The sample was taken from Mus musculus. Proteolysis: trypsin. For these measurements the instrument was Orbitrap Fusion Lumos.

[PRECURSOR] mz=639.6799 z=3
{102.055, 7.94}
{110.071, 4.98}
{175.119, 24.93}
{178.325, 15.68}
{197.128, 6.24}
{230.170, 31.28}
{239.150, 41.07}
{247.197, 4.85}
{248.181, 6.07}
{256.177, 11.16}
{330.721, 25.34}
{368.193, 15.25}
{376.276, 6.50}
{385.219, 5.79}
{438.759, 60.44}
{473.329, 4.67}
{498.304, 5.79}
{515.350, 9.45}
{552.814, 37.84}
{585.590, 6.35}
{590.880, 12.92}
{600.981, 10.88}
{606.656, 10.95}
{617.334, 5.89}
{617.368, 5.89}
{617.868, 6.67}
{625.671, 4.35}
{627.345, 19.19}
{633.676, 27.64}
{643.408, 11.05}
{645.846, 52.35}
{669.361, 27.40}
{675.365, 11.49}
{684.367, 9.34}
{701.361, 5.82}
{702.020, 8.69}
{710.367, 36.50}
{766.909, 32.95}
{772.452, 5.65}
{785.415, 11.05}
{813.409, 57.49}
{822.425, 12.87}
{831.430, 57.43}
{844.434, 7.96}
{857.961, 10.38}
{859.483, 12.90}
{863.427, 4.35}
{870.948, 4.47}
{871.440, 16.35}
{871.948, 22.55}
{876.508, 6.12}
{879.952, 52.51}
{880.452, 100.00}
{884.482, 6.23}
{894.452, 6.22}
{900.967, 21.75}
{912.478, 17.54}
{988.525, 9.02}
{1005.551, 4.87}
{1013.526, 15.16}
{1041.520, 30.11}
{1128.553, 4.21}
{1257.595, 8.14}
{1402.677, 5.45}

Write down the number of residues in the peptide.
It has 14 residues.

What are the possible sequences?
VRELEGEVESEQK(tmt)R
Reliability: 99%

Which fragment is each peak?
Imm-E at 102.055 | y1 at 175.119 | intact tag at 230.170 | b2-17 at 239.150 | b2 at 256.177 | y3^2 at 330.721 | b3-17 at 368.193 | b3 at 385.219 | y5^2 at 438.759 | b4 at 498.304 | y2-17 at 515.350 | y7^2 at 552.814 | y13^3 at 606.656 | y8^2 at 617.334 | b5 at 627.345 | prec-18^3 at 633.676 | y3-17 at 643.408 | y9^2 at 645.846 | b6 at 684.367 | y10-18^2 at 701.361 | y10^2 at 710.367 | y11^2 at 766.909 | y4-17 at 772.452 | a7 at 785.415 | b7 at 813.409 | y12-18^2 at 822.425 | y12^2 at 831.430 | y5-17 at 859.483 | y5 at 876.508 | a8 at 884.482 | y13-17^2 at 900.967 | b8 at 912.478 | y6-17 at 988.525 | y6 at 1005.551 | a9 at 1013.526 | b9 at 1041.520 | b10 at 1128.553 | b11 at 1257.595